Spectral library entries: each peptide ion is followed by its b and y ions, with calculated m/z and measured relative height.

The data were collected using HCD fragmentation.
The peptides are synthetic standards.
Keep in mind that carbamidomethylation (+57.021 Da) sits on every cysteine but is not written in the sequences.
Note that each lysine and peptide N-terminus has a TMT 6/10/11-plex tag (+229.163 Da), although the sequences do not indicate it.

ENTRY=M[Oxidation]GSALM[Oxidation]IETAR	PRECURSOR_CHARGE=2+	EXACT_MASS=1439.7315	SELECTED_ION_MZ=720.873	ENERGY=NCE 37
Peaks
175.119: 100 (y1)
246.156: 22 (y2)
347.204: 71 (y3)
377.206: 14 (b1)
434.227: 5 (b2)
476.246: 15 (y4)
521.259: 8 (b3)
589.330: 18 (y5)
592.296: 18 (b4)
705.380: 25 (b5)
736.366: 5 (y6)
849.450: 3 (y7)
852.416: 19 (b6)
920.487: 19 (y8)
965.500: 4 (b7)
1007.519: 5 (y9)
1064.541: 30 (y10)

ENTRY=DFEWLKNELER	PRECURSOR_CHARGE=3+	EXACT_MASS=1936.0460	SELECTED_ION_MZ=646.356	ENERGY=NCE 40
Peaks
175.119: 100 (y1)
304.162: 9 (y2)
345.197: 53 (b1)
417.246: 24 (y3)
492.266: 17 (b2)
509.298: 7 (y6++)
546.288: 8 (y4)
565.840: 6 (y7++)
621.308: 57 (b3)
639.368: 32 (b6++)
658.880: 24 (y8++)
660.331: 12 (y5)
696.390: 23 (b7++)
760.911: 51 (b8++)
796.935: 34 (y10++)
807.387: 24 (b4)
817.453: 18 (b9++)
881.974: 37 (b10++)
920.472: 15 (b5)
1017.589: 8 (y6)

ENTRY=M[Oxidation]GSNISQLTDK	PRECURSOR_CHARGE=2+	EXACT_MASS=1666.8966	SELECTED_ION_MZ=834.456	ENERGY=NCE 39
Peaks
376.276: 100 (y1)
377.206: 7 (b1)
434.227: 2 (b2)
491.303: 19 (y2)
521.259: 2 (b3)
574.330: 1 (y8++)
592.350: 23 (y3)
635.302: 6 (b4)
646.356: 2 (y10++)
705.434: 15 (y4)
748.386: 3 (b5)
833.493: 9 (y5)
835.418: 1 (b6)
920.525: 19 (y6)
963.477: 2 (b7)
1033.609: 5 (y7)
1147.652: 4 (y8)
1234.684: 3 (y9)
1291.706: 6 (y10)

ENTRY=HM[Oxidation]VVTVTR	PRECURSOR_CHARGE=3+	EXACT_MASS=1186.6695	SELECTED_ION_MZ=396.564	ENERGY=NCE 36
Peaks
175.119: 40 (y1)
184.118: 20 (b1++)
257.636: 51 (b2++)
276.167: 9 (y2)
307.170: 5 (b3++)
367.229: 100 (b1)
375.235: 14 (y3)
476.283: 67 (y4)
514.265: 32 (b2)
575.351: 39 (y5)
613.333: 6 (b3)
674.420: 7 (y6)

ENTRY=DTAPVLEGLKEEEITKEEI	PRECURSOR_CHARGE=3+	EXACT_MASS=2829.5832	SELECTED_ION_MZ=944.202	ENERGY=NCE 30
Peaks
345.197: 53 (b1)
446.245: 30 (b2)
517.282: 75 (b3)
713.403: 17 (b5)
741.950: 65 (b10++)
747.445: 15 (y4)
806.472: 42 (b11++)
826.487: 15 (b6)
848.493: 47 (y5)
853.485: 25 (y10++)
870.993: 60 (b12++)
935.514: 83 (b13++)
955.530: 47 (b7)
961.577: 25 (y6)
992.056: 38 (b14++)
1003.059: 17 (y13++)
1012.551: 7 (b8)
1042.580: 15 (b15++)
1059.601: 20 (y14++)
1090.619: 15 (y7)
1125.635: 7 (b9)
1157.661: 100 (y16++)
1193.180: 22 (y17++)
1219.662: 17 (y8)
1243.704: 32 (y18++)
1348.704: 17 (y9)